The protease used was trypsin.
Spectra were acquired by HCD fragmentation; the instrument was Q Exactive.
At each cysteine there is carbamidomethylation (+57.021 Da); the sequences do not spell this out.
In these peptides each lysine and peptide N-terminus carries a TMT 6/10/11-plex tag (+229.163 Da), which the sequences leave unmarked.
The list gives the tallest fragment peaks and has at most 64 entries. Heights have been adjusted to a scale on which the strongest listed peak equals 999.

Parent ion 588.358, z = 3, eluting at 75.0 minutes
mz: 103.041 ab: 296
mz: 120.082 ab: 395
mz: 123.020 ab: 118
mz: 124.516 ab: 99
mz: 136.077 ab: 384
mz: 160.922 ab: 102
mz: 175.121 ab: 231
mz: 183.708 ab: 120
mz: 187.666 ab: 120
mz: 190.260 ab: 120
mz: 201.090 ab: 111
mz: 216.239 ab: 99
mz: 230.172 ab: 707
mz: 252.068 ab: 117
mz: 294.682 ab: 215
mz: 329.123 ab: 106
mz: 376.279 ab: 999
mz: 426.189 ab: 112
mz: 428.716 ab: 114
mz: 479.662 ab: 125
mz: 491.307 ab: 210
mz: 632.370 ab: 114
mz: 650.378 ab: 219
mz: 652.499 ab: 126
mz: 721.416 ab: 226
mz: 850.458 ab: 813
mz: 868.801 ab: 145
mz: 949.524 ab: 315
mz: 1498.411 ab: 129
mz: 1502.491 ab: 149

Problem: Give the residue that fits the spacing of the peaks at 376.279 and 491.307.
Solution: The step is 115.028; aspartate (D) has residue mass 115.027 and matches it.

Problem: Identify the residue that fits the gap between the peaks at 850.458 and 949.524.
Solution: The residue mass of valine (V) is 99.068, which matches the gap of 99.066.

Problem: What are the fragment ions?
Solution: 376.279: y1 +K; 491.307: y2 +D; 294.682: y3++ +P; 650.378: b4; 721.416: b5 +A; 850.458: b6 +E; 949.524: b7 +V; 632.370: b4-H2O; 201.090: internal AE; 136.077: Y immonium; 230.172: whole tag

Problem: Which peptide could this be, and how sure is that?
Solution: VGYTAEVLLPDK
Probability correct: 99%

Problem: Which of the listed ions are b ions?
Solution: b4, b5, b6 and b7.

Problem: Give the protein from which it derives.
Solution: SEC14-like protein 4 (Sec14l4, Q8R0F9, Mus musculus), residues 377 to 388.

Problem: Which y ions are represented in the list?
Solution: y1, y2 and y3.

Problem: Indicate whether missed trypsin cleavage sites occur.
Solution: No missed sites.